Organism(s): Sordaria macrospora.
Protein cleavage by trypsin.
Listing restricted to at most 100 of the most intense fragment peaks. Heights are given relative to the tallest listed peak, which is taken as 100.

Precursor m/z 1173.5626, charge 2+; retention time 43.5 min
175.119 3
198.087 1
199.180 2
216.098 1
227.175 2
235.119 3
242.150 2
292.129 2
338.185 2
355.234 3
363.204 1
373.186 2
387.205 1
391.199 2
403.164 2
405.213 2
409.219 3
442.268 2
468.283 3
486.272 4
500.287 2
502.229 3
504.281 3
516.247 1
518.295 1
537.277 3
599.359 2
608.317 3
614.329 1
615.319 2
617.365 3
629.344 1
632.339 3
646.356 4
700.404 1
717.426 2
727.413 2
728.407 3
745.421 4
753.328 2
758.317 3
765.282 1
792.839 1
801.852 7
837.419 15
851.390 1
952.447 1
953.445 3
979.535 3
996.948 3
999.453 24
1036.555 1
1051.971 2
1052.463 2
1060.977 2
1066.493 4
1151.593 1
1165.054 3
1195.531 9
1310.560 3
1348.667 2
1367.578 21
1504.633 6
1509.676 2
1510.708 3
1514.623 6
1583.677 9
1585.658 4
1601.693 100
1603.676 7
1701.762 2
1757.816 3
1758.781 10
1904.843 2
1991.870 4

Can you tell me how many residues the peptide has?
Number of residues: 21.

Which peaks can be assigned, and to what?
175.119 is y1 +R | 338.185 is y2 +Y | 409.219 is y3 +A | 537.277 is y4 +Q | 608.317 is y5 +A | 837.419 is y7 +TQ | 952.447 is y8 +D | 1066.493 is y9 +N | 1195.531 is y10 +E | 1310.560 is y11 +D | 1367.578 is y12 +G | 1504.633 is y13 +H | 1601.693 is y14 +P | 1904.843 is y17 +FGV | 1991.870 is y18 +S | 227.175 is b2 +LL | 355.234 is b3 +Q | 442.268 is b4 +S | 646.356 is b6 +FG | 745.421 is b7 +V | 979.535 is b9 +PH | 1036.555 is b10 +G | 1151.593 is b11 +D | 1583.677 is y14-H2O | 792.839 is y14-NH3++ | 1051.971 is y19-NH3++ | 727.413 is b7-H2O | 199.180 is a2 | 717.426 is a7 | 1165.054 is p-NH3++ | 198.087 is internal-QS-H2O | 216.098 is internal-QS | 235.119 is internal-PH | 242.150 is internal-LQ | 292.129 is internal-SFG | 391.199 is internal-SFGV

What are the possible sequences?
LLQSFGVPHGDENDTQAQAYR - 99%

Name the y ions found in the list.
y1, y2, y3, y4, y5, y7, y8, y9, y10, y11, y12, y13, y14, y17 and y18.

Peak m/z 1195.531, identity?
m/z 1195.531 represents y10, namely the last 10 residues (ENDTQAQAYR), charge 1+.

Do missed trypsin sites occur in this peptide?
Missed cleavages: none.

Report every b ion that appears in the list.
b2, b3, b4, b6, b7, b9, b10 and b11.